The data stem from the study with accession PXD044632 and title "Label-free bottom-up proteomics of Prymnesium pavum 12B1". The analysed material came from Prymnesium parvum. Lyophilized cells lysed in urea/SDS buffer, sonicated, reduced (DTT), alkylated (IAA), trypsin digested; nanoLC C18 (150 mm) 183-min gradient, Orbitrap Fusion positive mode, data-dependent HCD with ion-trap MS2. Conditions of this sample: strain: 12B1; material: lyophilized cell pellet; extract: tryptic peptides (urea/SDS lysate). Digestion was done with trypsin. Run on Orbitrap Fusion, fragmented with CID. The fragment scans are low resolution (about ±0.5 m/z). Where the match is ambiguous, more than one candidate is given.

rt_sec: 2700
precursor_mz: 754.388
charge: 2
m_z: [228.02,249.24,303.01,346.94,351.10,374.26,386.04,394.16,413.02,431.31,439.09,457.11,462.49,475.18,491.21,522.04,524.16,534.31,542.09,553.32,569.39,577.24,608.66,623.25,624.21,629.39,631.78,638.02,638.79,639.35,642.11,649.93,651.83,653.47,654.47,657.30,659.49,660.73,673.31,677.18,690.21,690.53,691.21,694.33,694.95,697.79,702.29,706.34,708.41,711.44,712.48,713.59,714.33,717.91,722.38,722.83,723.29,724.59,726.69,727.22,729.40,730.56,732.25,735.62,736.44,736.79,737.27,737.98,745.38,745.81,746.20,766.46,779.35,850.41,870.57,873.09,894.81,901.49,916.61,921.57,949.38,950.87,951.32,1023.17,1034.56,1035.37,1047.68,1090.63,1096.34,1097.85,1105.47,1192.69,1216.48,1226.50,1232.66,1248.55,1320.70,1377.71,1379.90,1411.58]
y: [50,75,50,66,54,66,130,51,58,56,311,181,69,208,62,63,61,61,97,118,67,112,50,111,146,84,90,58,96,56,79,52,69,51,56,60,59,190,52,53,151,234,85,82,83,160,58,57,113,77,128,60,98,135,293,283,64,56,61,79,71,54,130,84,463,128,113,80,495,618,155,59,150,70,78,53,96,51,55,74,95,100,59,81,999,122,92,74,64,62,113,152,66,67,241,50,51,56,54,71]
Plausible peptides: {"KM[Oxidation]GEAAASAITSNLK": "90%"}
Formula: C62H110N18O23S
Calculated monoisotopic mass: 1506.7712 Da
Share of listed intensity explained: 12%
Bond coverage: 5 of 14
Protein's organism: Prymnesium parvum
Measured neutral mass: 1506.761 Da
Residues the ladder does not order: G3-T11, L14-K15
Ion assignments: {"y3": 374.26, "y13": 1232.66, "y14^2": 690.53, "b11": 1047.68, "b13": 1248.55, "y7-NH3": 729.40, "precursor-H2O^2": 745.81}